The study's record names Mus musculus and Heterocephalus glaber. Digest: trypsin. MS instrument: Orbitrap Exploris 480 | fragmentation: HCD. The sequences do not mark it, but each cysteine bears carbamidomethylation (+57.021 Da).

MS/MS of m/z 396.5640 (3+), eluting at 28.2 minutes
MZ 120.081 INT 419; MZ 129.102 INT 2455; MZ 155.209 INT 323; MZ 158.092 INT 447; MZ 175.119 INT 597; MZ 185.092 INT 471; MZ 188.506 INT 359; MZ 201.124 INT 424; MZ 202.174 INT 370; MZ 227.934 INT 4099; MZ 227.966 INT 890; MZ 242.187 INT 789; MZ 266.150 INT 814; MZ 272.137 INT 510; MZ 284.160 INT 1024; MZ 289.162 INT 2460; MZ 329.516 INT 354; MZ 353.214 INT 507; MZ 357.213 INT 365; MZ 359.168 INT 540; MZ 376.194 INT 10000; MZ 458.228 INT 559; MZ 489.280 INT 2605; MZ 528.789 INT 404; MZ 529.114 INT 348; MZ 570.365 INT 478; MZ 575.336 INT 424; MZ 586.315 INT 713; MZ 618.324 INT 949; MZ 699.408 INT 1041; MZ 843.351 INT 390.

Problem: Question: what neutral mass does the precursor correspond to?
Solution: 1186.670 Da, calculated as (m/z − 1.00728) × 3.

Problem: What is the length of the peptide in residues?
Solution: 11 amino acid residues.

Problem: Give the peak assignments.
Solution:
m/z 175.119: y1 +R
m/z 289.162: y3 +GG
m/z 376.194: y4 +S
m/z 489.280: y5 +L
m/z 618.324: y6 +E
m/z 242.187: b2 +LK
m/z 570.365: b5 +LSQ
m/z 699.408: b6 +E
m/z 158.092: y1-NH3
m/z 272.137: y3-NH3
m/z 359.168: y4-NH3
m/z 528.789: y10-H2O 2+
m/z 201.124: internal LS
m/z 458.228: internal LSQE

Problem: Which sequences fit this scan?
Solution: LKLSQELSGGR
ID confidence: 98%
Lower-ranked matches: none

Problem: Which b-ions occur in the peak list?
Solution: b2, b5 and b6.

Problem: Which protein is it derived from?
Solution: Actin-related protein 3B (Actr3b, Q641P0, Mus musculus), residues 347 to 357.

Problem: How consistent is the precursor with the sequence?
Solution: Taking 396.5629 as the calculated m/z, the error equals +2.7 ppm.

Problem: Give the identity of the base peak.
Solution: m/z 376.194 is due to y4, that is, the last 4 residues (SGGR), charge 1+.